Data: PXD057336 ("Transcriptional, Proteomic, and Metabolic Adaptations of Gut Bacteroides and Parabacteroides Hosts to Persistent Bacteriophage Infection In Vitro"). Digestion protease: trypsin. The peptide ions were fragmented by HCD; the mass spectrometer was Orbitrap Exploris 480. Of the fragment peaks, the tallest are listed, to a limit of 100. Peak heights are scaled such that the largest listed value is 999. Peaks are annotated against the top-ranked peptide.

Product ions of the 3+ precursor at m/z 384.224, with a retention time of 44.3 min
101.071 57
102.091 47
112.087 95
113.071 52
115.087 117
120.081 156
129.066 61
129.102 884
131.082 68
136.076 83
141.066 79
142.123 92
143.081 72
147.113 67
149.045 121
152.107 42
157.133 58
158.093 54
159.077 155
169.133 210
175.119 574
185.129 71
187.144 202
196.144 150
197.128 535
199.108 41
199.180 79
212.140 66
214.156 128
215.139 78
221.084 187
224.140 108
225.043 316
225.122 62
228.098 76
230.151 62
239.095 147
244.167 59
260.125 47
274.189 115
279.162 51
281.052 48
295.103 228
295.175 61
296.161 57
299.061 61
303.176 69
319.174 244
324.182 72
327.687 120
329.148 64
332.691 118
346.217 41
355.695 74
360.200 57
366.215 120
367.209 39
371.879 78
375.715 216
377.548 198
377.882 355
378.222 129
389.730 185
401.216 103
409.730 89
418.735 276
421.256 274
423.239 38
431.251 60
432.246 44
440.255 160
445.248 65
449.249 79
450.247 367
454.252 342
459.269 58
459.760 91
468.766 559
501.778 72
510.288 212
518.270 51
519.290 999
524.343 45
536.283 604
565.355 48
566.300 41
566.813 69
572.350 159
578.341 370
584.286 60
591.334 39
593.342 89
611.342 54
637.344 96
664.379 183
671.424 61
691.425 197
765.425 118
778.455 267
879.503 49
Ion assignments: y1 at 175.119, y2 at 303.176, y3 at 450.247, y4 at 578.341, y5 at 691.425, y5²⁺ at 346.217, y6 at 778.455, y6²⁺ at 389.730, y7 at 879.503, y7²⁺ at 440.255, y8²⁺ at 468.766, y9²⁺ at 519.290, b2 at 215.139, y1-NH3 at 158.093, y7-H2O²⁺ at 431.251, y8-H2O²⁺ at 459.760, y9-H2O²⁺ at 510.288, b2-H2O at 197.128, a2 at 187.144, a3 at 244.167, prec-H2O³⁺ at 378.222, TGT internal at 260.125, imm Q at 101.071, imm R-NH3 at 112.087, imm F at 120.081
Interpretation: ITGTSLKFQR
Estimated probability: 0.99
Theoretical neutral mass: 1149.6506 Da
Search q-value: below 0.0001
Precursor neutral mass: 1149.650 Da
Order not shown by the fragments: none
Apparently also in the isolation window: QLAATKDFVR [z=3] - y2 at 274.189, y3 at 421.256, y4 at 536.283, y5 at 664.379, y6 at 765.425